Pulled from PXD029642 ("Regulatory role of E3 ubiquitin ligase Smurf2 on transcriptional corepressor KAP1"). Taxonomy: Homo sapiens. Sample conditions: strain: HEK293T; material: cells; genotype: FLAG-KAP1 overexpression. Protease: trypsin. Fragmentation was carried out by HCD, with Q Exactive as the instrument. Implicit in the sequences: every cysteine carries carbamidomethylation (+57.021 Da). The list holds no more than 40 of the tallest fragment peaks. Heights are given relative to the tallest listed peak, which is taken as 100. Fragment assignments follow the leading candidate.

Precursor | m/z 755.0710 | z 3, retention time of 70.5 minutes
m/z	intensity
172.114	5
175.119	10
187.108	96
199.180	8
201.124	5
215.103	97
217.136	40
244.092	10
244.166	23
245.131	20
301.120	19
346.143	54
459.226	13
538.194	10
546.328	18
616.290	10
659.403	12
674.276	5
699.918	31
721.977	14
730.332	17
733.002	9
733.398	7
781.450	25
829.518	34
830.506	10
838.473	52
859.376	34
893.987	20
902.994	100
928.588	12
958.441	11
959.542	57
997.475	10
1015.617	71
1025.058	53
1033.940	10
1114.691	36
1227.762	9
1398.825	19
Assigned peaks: a2 at 187.108; int LS at 201.124; b2 at 215.103; int ML-CO at 217.136; int EN at 244.092; y2 at 244.166; int ML at 245.131; b3 at 346.143; b4 at 459.226; y5 at 546.328; y6 at 659.403; y14^2 at 699.918; y15^2 at 781.450; y8 at 829.518; y16^2 at 838.473; y17-H2O^2 at 893.987; y17^2 at 902.994; y9 at 928.588; y18^2 at 959.542; y10 at 1015.617; y19^2 at 1025.058; y11 at 1114.691; y12 at 1227.762; y14 at 1398.825
Top candidate: DVMLENYGNLVSVGLLSSKPK [99%]
Modified residues: none; Calculated mass: 2262.1930 Da; Intensity explained: 83%; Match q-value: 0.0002; Organism: Homo sapiens; Order not shown by the fragments: D1-V2, G8-N9, G14-L15, S17-K19, P20-K21